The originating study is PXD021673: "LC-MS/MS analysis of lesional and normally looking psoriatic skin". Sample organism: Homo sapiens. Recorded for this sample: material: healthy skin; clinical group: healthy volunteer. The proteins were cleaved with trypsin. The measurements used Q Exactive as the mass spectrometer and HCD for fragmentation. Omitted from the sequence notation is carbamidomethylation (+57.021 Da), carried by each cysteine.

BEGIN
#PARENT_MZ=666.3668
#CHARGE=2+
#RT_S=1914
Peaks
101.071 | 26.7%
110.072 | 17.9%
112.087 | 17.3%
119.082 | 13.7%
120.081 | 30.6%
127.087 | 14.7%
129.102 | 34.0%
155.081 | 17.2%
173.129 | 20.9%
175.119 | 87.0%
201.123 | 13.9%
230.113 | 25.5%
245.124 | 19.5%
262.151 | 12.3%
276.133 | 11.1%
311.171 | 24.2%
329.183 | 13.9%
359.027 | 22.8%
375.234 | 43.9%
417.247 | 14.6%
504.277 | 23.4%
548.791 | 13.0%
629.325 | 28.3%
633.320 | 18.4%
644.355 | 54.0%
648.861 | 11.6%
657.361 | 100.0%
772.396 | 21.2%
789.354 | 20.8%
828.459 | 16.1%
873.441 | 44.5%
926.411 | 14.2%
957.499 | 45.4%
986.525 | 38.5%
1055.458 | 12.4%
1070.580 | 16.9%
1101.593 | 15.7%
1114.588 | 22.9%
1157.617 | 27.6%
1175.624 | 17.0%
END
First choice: VTQLTREELSR
Estimated probability: 99%
Theoretical neutral mass: 1330.7205 Da
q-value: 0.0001
Protein's organism: Homo sapiens
Observed mass: 1330.719 Da
Fragment matches: {"101.071": "imm. Q", "112.087": "imm. R-NH3", "173.129": "a2+", "175.119": "y1+", "201.123": "b2+", "230.113": "internal-TQ", "245.124": "y2-NH3+", "262.151": "y2+", "311.171": "b3-H2O+", "329.183": "b3+", "375.234": "y3+", "504.277": "y4+", "633.320": "y5+", "657.361": "precursor-H2O++", "772.396": "y6-NH3+", "828.459": "b7+", "873.441": "y7-NH3+", "957.499": "b8+", "986.525": "y8-NH3+", "1070.580": "b9+", "1114.588": "y9-NH3+", "1157.617": "b10+"}